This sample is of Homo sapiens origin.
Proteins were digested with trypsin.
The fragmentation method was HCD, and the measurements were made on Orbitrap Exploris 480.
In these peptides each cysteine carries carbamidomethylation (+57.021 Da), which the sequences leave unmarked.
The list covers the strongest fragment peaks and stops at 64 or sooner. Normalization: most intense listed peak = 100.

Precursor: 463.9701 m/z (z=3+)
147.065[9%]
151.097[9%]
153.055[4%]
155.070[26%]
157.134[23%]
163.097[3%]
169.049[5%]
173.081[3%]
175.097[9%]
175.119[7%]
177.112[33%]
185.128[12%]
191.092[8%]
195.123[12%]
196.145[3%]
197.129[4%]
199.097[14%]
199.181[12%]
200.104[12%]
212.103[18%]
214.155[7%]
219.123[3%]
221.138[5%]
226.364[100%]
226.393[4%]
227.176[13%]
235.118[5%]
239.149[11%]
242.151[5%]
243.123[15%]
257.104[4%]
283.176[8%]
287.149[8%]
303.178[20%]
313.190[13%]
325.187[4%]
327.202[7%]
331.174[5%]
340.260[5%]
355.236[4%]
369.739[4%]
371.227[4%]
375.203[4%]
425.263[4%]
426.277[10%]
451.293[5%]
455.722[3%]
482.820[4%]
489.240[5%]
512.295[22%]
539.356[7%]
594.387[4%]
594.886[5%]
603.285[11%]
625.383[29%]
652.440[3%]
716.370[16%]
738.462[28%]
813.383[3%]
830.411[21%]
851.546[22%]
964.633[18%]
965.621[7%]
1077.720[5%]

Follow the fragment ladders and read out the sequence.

The precursor m/z of 463.9701 at charge 3+ translates to a neutral mass of 1388.888 Da.

The y ladder begins at 19.018 (water plus a proton) and is read from the C-terminus:
y1 175.119: +156.101 = R
y3 425.263: +250.144 = possibly H + L/I (order not shown)
y4 512.295: +87.032 = S
y5 625.383: +113.088 = L/I
y6 738.462: +113.079 = L/I
y7 851.546: +113.084 = L/I
y8 964.633: +113.087 = L/I
y9 1077.720: +113.087 = L/I
Gap between the last y ion and the whole peptide (MH+): 312.18 = a gap that this step does not resolve

b series, reading in from the N-terminus, initial value a proton (1.007):
b2 185.128: +184.121 = possibly A + L/I (order not shown)
b3 313.190: +128.062 = Q
b4 426.277: +113.087 = L/I
b5 539.356: +113.079 = L/I
b6 652.440: +113.084 = L/I

What the steps support is {184.121}QLLLLLS{250.144}R; they leave the rest open. L stands for leucine or isoleucine, which have the same mass.

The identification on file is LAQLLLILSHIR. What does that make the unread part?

The gap of 184.121 is LA, calculated 184.121.
The gap of 250.144 is HI, calculated 250.143.
Peptide mass: 1388.887 Da (calculated).

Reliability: 99%
Fragment assignments:
175.119: y1+
425.263: y3+
512.295: y4+
625.383: y5+
738.462: y6+
369.739: y6++
851.546: y7+
964.633: y8+
482.820: y8++
1077.720: y9+
185.128: b2+
313.190: b3+
426.277: b4+
539.356: b5+
652.440: b6+
594.387: y10-H2O++
157.134: a2+
340.260: int(LLL)
355.236: int(QLL)
594.886: y10-H2O++ isotope